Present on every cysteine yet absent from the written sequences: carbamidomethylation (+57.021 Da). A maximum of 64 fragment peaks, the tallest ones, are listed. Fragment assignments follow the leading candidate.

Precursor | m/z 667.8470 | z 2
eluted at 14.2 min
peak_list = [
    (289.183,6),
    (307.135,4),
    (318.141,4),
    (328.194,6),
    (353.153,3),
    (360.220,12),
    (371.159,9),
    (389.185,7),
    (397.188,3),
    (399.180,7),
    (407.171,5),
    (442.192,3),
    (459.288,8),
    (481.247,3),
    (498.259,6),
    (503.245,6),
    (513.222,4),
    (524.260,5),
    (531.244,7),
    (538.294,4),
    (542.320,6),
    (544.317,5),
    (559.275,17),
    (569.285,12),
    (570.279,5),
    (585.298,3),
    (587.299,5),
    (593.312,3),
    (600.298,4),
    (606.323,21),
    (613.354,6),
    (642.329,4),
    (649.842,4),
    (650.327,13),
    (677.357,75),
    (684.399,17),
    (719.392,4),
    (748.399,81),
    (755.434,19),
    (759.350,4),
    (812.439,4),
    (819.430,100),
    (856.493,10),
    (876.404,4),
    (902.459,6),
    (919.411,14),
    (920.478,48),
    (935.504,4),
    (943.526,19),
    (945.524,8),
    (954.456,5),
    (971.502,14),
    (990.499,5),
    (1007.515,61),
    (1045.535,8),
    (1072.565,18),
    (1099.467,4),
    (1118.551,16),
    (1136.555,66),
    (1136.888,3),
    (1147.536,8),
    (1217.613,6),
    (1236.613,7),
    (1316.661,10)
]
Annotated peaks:
| m/z | ion |
|---|---|
| 289.183 | y3 |
| 360.220 | y4 |
| 459.288 | y5 |
| 606.323 | y6 |
| 677.357 | y7 |
| 748.399 | y8 |
| 819.430 | y9 |
| 920.478 | y10 |
| 1007.515 | y11 |
| 1136.555 | y12 |
| 587.299 | b6 |
| 876.404 | b9 |
| 684.399 | y8-64 |
| 755.434 | y9-64 |
| 902.459 | y10-18 |
| 1118.551 | y12-18 |
| 1217.613 | y13-18 |
| 569.285 | b6-18 |
Peptide call: VVESTAAAM[Oxidation]VAAAK
Match confidence: 99%
Chemical formula: C56H99N15O20S
Monoisotopic mass: 1333.6912 Da
Intensity explained: 65%
Cleavages seen: 10 of 13
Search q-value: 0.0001
Order taken from the database: A12-K14

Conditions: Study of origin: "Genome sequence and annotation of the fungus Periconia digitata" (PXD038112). The sample under study is from Periconia digitata. Recorded for this sample: strain: Y3 (CNCM I-4278); material: mycelium. The protease here was trypsin. Tandem mass spectra were obtained on timsTOF Pro.